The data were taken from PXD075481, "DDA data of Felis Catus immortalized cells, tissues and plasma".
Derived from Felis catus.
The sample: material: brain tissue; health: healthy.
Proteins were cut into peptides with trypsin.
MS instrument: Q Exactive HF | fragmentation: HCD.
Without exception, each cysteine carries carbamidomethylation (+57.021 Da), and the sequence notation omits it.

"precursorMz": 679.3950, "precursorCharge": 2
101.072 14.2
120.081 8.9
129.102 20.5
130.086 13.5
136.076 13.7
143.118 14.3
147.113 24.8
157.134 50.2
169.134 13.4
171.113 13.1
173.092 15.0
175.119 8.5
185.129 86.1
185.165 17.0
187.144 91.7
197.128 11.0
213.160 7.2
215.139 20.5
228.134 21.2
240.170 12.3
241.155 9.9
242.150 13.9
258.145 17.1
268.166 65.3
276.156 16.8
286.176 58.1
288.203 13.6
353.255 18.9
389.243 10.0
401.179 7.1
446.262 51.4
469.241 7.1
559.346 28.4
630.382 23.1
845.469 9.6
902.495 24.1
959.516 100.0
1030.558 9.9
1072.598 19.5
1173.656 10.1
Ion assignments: 147.113 y1; 276.156 y2; 389.243 y3; 446.262 y4; 559.346 y5; 630.382 y6; 845.469 y8; 902.495 y9; 959.516 y10; 1072.598 y11; 1173.656 y12; 185.129 b2; 286.176 b3; 129.102 y1-H2O; 130.086 y1-NH3; 258.145 y2-H2O; 268.166 b3-H2O; 157.134 a2; 143.118 internal-LG-CO; 171.113 internal-LG; 173.092 internal-AT; 187.144 internal-TL-CO; 197.128 internal-TL-H2O; 215.139 internal-TL; 228.134 internal-LGG; 242.150 internal-ALG; 101.072 imm. Q
Plausible peptides:
1. LATLGGSQALGLEK | 0.99
Mods: none
Precursor error: +10.4 ppm
Explained intensity: 85%
Source protein: Guanine deaminase (GDA, A0ABI7ZYE9)
Residues: 371-384
Species: Felis catus
Measured neutral mass: 1356.775 Da
Order taken from the database: L1-A2, S7-Q8